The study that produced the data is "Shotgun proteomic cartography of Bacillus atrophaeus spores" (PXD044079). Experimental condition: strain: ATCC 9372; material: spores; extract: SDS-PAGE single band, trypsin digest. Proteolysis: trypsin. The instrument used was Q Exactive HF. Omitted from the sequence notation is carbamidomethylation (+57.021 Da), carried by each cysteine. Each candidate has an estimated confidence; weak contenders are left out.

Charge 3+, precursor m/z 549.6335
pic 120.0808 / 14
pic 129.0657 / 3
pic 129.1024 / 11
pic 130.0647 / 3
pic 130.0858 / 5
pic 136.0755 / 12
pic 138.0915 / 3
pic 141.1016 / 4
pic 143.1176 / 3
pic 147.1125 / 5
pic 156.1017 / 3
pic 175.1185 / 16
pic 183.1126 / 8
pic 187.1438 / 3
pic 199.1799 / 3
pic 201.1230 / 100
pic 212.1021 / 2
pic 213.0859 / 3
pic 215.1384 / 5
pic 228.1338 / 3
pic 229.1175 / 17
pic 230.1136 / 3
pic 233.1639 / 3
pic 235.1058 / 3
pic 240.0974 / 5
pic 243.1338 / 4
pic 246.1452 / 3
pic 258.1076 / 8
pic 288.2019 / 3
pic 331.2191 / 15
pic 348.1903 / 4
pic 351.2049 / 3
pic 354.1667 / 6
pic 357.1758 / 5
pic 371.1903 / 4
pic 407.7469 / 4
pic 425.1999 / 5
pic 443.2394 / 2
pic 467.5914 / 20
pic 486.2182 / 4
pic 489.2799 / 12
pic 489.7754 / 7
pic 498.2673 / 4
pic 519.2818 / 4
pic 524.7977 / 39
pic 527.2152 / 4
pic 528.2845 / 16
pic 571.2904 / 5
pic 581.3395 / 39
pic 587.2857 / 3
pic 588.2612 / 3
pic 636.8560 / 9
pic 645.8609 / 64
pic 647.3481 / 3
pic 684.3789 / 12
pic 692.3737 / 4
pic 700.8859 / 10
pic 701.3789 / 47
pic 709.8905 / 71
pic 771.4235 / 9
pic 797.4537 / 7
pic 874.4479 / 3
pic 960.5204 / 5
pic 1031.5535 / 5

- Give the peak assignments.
  y1 at 175.1185, y2 at 331.2191, y5^2 at 351.2049, y6^2 at 407.7469, y7^2 at 489.2799, y8^2 at 524.7977, y9^2 at 581.3395, y10^2 at 645.8609, y11^2 at 709.8905, b2 at 229.1175, b3 at 357.1758, b4 at 486.2182, y3-17 at 443.2394, y4-17 at 571.2904, y5-17 at 684.3789, y6-17 at 797.4537, y7-17 at 960.5204, y8-17 at 1031.5535, y10-18^2 at 636.8560, y11-18^2 at 700.8859, y11-17^2 at 701.3789, a2 at 201.1230, internal-EI-28 at 215.1384, internal-QE-28 at 230.1136, internal-AY at 235.1058, internal-QE-18 at 240.0974, internal-EI at 243.1338, internal-QE at 258.1076, internal-IAY at 348.1903, internal-LQE at 371.1903, immonium Y at 136.0755

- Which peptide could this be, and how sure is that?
  DLQEIAYILQERR
Match probability: 99%
Other candidates: none